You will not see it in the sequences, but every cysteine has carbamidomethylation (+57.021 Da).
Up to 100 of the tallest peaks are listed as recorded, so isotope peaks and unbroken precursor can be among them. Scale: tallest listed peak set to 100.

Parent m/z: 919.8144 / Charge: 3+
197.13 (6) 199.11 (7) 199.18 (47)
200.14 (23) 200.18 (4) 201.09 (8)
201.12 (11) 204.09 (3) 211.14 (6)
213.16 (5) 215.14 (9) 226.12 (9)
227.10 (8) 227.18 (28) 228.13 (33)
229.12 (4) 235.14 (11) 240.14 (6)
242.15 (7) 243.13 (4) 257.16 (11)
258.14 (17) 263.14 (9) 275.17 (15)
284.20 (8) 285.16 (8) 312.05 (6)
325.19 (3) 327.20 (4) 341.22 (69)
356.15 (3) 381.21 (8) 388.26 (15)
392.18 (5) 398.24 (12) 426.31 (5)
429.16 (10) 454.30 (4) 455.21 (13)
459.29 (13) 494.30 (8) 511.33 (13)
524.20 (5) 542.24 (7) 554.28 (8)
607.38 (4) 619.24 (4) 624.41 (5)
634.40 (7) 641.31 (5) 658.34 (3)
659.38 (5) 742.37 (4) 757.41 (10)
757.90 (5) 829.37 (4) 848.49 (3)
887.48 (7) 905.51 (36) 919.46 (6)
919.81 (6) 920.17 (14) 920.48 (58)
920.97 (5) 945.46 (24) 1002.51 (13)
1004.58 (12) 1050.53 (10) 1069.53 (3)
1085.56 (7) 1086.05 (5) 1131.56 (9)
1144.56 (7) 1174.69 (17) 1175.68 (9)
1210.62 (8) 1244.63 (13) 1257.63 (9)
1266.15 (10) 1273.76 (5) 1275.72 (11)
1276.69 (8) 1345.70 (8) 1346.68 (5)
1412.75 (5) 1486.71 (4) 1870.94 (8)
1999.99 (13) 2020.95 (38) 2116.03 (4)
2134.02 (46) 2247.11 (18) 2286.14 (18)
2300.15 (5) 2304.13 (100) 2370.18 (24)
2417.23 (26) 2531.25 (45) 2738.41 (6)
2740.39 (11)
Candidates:
1. LLNLGLITESQAHTLEDEVAEALQK + a sodium ion in place of a proton (+21.982 Da) (site open) (probable)
Taxon: Mus musculus
Peak annotations: 275.17 = y2, 388.26 = y3, 459.29 = y4, 659.38 = y6, 887.48 = y8, 1002.51 = y9, 1131.56 = y10, 1244.63 = y11, 1345.70 = y12, 2020.95 = y18, 2134.02 = y19, 2247.11 = y20, 2304.13 = y21, 2417.23 = y22, 2531.25 = y23, 1266.15 = y23^2, 227.18 = b2, 341.22 = b3, 454.30 = b4, 511.33 = b5, 624.41 = b6, 1275.72 = b12, 1412.75 = b13, 757.41 = b14^2, 1870.94 = b17, 1999.99 = b18, 1085.56 = b20^2, 2370.18 = b22, 257.16 = y2-18, 258.14 = y2-17, 2116.03 = y19-18, 2286.14 = y21-18, 1257.63 = y23-17^2, 494.30 = b5-17, 607.38 = b6-17, 199.18 = a2, 426.31 = a4, 919.81 = p^3, 197.13 = IT-18 internal, 200.14 = LN-28 internal, 201.09 = AE internal, 201.12 = EV-28 internal, 215.14 = IT internal, 228.13 = LN internal, 229.12 = EV internal, 242.15 = LQ internal, 243.13 = LE internal, 284.20 = LGL internal, 285.16 = NLG internal, 398.24 = LNLG internal, 200.18 = a2 isotope

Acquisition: This sample is of Mus musculus origin. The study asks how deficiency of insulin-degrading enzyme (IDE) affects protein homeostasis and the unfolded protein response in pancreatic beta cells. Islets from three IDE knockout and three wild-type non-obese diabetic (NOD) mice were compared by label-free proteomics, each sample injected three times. Recorded for this sample: strain: NOD; material: pancreatic islets. Protease used: trypsin. Acquired on timsTOF. Charge deconvolution was applied to those fragments whose charge was readable.